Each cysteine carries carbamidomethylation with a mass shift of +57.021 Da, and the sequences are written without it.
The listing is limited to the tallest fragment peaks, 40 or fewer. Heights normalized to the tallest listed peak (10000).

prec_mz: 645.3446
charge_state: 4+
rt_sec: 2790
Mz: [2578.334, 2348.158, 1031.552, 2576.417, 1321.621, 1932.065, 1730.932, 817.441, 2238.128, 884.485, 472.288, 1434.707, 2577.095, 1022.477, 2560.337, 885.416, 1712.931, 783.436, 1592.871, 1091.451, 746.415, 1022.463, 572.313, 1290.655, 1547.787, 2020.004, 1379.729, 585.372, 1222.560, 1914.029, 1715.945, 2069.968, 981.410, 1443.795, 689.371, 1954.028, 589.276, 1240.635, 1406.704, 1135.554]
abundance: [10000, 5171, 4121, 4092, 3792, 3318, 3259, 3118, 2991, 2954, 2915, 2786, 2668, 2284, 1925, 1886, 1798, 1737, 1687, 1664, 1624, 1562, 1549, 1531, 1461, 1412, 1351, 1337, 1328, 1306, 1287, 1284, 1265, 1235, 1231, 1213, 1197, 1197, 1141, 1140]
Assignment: VIQHEYDHIEGILFTDHLSALK
Conf.: 0.90
Competing matches: none in contention
Chemical formula: C118H180N30O35
Calculated mass: 2577.3227 Da
Matched intensity: 48%
Neutral mass: 2577.349 Da
Peak annotations: 783.436 = y7, 884.485 = y8, 1031.552 = y9, 1443.795 = y13, 2238.128 = y19, 885.416 = b7, 1022.463 = b8, 1135.554 = b9, 1321.621 = b11, 1434.707 = b12, 1547.787 = b13, 1954.028 = y17-H2O, 2348.158 = y20-H2O, 1406.704 = a12, 2578.334 = precursor

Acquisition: The sample material stems from Chryseobacterium nematophagum. Sample conditions: material: culture supernatant (secreted proteins); time: overnight culture; extract: TCA precipitation. For digestion, trypsin was used. Instrument of acquisition: timsTOF HT.